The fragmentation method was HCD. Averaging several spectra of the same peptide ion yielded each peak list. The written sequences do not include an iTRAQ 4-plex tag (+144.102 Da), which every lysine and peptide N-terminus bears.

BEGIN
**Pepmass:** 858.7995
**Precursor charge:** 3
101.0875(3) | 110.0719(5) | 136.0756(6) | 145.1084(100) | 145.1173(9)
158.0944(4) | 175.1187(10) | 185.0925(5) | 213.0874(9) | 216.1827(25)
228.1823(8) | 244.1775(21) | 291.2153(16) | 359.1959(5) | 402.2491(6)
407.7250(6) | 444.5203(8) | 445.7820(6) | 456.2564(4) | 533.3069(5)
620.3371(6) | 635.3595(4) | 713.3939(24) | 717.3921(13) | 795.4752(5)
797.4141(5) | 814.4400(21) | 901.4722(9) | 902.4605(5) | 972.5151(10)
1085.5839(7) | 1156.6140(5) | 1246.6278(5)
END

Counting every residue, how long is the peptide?
22 residues long.

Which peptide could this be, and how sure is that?
VPDVEKPSFMAIASPPSLASSR
Estimated probability: 99%
Competing matches: nothing close

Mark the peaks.
145.11 is tag ion | 158.09 is y1-NH3 | 175.12 is y1 | 185.09 is PS internal | 213.09 is PD internal | 216.18 is a1 | 244.18 is b1 | 359.20 is y7^2 | 402.25 is EK internal | 407.73 is y8^2 | 456.26 is b3 | 533.31 is y5 | 620.34 is y6 | 635.36 is b9-H2O^2 | 713.39 is PDVEK internal | 717.39 is y7 | 797.41 is y8-NH3 | 814.44 is y8 | 901.47 is y9 | 902.46 is y9 M+1 | 972.52 is y10 | 1085.58 is y11 | 1156.61 is y12